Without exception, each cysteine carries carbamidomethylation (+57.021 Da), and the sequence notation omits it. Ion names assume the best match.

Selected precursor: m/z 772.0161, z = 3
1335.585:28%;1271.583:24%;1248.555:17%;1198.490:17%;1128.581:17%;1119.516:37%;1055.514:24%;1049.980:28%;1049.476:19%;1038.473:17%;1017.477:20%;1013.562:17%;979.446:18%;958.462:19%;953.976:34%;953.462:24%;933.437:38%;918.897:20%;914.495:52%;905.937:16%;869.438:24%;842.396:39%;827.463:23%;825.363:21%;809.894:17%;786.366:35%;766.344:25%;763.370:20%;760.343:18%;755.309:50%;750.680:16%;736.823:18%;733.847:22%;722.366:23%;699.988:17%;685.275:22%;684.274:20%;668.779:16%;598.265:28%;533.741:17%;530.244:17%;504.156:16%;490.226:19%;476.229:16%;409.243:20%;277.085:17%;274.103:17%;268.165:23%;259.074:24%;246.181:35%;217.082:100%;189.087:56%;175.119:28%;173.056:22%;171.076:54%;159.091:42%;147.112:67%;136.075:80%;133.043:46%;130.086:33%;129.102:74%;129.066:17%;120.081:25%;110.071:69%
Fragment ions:
ion	m/z
y1	147.112
y2	246.181
y3	409.243
y6	786.366
y7	933.437
y8	1119.516
y9	1248.555
y10	1335.585
y11^2+	736.823
y14^2+	905.937
y17^2+	1049.476
y17^3+	699.988
b2	217.082
b3	274.103
b5	504.156
b9	979.446
b9^2+	490.226
b10^2+	533.741
b11^2+	598.265
y1-18	129.102
y1-17	130.086
y6-64	722.366
y7-64	869.438
y8-64	1055.514
y10-64	1271.583
y17-64^2+	1017.477
b8-17	825.363
a2	189.087
precursor-64^3+	750.680
precursor-17^3+	766.344
int. DG	173.056
int. M[+15.9949]E-18	259.074
int. M[+15.9949]E	277.085
immonium H	110.071
immonium F	120.081
immonium Y	136.075
immonium W	159.091
y17^2+ iso1	1049.980
Proposed sequence: TDGDDKPIHSEWFTM[+15.9949]EYVK, 0.99
Elemental formula: C103H148N24O35S; Precursor mass error: +0.2 ppm; Matched intensity: 64%; Bonds covered: 12 of 18; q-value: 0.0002; Precursor neutral mass: 2313.026 Da; Residues the ladder does not order: T1-D2, K6-I8, T14-E16

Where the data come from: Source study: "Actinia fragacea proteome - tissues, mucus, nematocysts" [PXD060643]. The analysed material came from Actinia fragacea. Experimental condition: extract: SDT buffer protein extract, trypsin digest. Digest: trypsin. MS/MS acquired on Q Exactive HF.